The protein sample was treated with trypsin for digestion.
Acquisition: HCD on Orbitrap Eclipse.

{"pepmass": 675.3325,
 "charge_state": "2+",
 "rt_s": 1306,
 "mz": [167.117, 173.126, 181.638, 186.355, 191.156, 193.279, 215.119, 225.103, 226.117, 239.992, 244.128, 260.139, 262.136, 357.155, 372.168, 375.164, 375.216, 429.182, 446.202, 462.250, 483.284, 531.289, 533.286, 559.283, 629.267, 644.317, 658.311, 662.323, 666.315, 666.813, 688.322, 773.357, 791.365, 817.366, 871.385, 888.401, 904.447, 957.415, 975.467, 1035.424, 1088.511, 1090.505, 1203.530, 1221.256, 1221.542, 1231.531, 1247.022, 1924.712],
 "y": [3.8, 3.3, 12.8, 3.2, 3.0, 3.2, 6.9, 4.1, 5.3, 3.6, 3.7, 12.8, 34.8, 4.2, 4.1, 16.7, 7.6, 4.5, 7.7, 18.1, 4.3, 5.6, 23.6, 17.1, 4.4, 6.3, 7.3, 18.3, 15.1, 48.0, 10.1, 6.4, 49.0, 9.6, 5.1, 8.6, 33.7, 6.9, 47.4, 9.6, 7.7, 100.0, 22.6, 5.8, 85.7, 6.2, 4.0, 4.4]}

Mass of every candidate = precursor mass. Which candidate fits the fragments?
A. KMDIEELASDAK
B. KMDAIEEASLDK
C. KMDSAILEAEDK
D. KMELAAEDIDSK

Candidate B. Matched b and y ion counts: 3 for A, 16 for B, 5 for C and 4 for D.

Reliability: near certain
Peak assignments:
1090.505 y10+
1221.542 y11+
791.365 y7+
666.813 p-NH3++
262.136 y2+
904.447 y8+
533.286 y5+
1203.530 b11+
662.323 y6+
462.250 y4+
559.283 b5+
375.164 b3+
666.315 p-H2O++
260.139 b2+
688.322 b6+
817.366 b7+
888.401 b8+
1088.511 b10+
446.202 b4+
375.216 y3+
957.415 b9-H2O+
773.357 y7-H2O+
644.317 y6-H2O+
531.289 a5+
871.385 b8-NH3+
357.155 b3-H2O+
372.168 int. IEE
244.128 y2-H2O+